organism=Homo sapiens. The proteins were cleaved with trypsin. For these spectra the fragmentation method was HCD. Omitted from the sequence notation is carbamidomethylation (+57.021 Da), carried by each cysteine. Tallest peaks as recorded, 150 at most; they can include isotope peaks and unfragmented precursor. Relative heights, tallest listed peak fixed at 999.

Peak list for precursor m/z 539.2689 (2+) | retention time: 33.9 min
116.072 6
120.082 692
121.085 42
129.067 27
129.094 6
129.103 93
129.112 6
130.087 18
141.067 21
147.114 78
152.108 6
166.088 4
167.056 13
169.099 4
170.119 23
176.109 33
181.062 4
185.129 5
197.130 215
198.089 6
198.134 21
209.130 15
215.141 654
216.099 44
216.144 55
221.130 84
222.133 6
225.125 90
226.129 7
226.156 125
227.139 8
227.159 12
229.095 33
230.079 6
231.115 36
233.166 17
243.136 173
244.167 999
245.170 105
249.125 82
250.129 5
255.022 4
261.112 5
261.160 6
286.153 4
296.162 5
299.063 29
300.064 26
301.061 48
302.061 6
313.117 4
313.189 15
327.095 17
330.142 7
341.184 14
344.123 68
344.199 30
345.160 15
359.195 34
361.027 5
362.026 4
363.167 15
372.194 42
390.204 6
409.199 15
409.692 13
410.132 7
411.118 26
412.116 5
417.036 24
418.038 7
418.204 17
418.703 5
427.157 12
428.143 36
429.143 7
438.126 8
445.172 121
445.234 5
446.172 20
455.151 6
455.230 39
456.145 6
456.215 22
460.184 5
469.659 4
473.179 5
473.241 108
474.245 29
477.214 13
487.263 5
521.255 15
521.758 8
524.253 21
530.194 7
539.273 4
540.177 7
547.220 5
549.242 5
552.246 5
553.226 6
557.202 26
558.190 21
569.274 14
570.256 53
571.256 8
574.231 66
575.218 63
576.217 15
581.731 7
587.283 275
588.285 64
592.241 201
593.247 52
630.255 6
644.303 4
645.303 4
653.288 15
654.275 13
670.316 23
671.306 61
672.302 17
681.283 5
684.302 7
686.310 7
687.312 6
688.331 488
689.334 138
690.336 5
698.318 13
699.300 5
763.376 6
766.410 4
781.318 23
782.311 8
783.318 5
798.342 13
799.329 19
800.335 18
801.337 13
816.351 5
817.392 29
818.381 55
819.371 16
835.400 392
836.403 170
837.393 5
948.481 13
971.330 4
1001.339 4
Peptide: ELFTNNDPK (prob. 0.99)
Precursor error: +8.7 ppm | Share of listed intensity explained: 79% | Bonds covered: 8 of 8 | Protein match: Breast cancer anti-estrogen resistance protein 3 (BCAR3, O75815) | Residues: 542-550 | Organism: Homo sapiens | Residues whose order the peaks leave open: none
Identified fragments:
- y1 +K, 147.114
- y2 +P, 244.167
- y3 +D, 359.195
- y4 +N, 473.241
- y5 +N, 587.283
- y6 +T, 688.331
- y7 +F, 835.400
- y7 2+, 418.204
- y8 +L, 948.481
- b2 +EL, 243.136
- b3 +F, 390.204
- y1-H2O, 129.103
- y1-NH3, 130.087
- y2-H2O, 226.156
- y2-NH3, 227.139
- y3-H2O, 341.184
- y4-H2O, 455.230
- y4-NH3, 456.215
- y5-H2O, 569.274
- y5-NH3, 570.256
- y6-H2O, 670.316
- y6-NH3, 671.306
- y7-H2O, 817.392
- y7-NH3, 818.381
- y7-H2O 2+, 409.199
- y7-NH3 2+, 409.692
- b2-H2O, 225.125
- b3-H2O, 372.194
- b7-H2O, 816.351
- a2, 215.141
- internal TN-H2O, 198.089
- internal TN, 216.099
- internal FT-CO, 221.130
- internal NN, 229.095
- internal ND, 230.079
- internal FT-H2O, 231.115
- internal LF-CO, 233.166
- internal FT, 249.125
- internal LF, 261.160
- internal TNN, 330.142
- internal NND, 344.123
- internal FTN-H2O, 345.160
- internal FTN, 363.167
- internal TNND, 445.172
- internal FTNN, 477.214
- imm. F, 120.082
- imm. F M+1, 121.085
- a2 M+1, 216.144
- internal FT-CO M+1, 222.133
- b2-H2O M+1, 226.129
- y2-H2O M+1, 227.159
- y2 M+1, 245.170
- internal FT M+1, 250.129
- y7 2+ M+1, 418.703
- internal TNND M+1, 446.172
- y4 M+1, 474.245
- y5-NH3 M+1, 571.256
- y5 M+1, 588.285
- y6 M+1, 689.334
- y6 M+2, 690.336
- y7 M+1, 836.403